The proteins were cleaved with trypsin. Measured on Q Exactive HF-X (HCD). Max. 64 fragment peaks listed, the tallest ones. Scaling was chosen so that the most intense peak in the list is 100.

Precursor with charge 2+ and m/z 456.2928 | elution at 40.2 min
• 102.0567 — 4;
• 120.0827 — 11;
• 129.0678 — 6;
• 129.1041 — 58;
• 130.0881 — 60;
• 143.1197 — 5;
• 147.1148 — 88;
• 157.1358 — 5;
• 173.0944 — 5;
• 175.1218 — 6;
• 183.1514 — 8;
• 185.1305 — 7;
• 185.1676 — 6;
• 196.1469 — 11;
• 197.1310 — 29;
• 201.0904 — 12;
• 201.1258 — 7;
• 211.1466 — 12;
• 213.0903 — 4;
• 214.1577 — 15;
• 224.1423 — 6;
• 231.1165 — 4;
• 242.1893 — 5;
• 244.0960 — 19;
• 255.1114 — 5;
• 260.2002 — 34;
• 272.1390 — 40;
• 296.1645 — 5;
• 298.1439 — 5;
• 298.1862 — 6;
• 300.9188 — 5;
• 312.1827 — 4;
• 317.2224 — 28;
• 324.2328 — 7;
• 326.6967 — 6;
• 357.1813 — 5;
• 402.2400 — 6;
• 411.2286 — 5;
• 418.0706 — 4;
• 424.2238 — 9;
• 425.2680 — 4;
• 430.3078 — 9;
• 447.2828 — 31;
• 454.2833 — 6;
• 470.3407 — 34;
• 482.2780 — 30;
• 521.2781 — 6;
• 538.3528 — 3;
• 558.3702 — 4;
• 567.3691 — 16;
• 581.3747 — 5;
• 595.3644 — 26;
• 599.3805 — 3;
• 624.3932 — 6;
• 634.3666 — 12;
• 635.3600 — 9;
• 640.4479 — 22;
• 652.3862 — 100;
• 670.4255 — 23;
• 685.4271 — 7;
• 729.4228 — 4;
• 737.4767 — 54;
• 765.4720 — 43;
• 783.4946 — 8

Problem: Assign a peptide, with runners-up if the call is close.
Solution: RDPLLGLK [0.99]

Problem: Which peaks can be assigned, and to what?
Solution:
652.3862: b6
147.1148: y1
130.0881: y1-NH3
129.1041: y1-H2O
737.4767: a7
765.4720: b7
272.1390: b2
260.2002: y2
482.2780: b4
317.2224: y3
595.3644: b5
640.4479: y6
567.3691: a5
211.1466: internal-PL
635.3600: b6-NH3
430.3078: y4
183.1514: internal-PL-CO
324.2328: internal-PLL
454.2833: a4
326.6967: b6^2
298.1862: b5^2
624.3932: a6
242.1893: y2-H2O
255.1114: b2-NH3
213.0903: internal-DP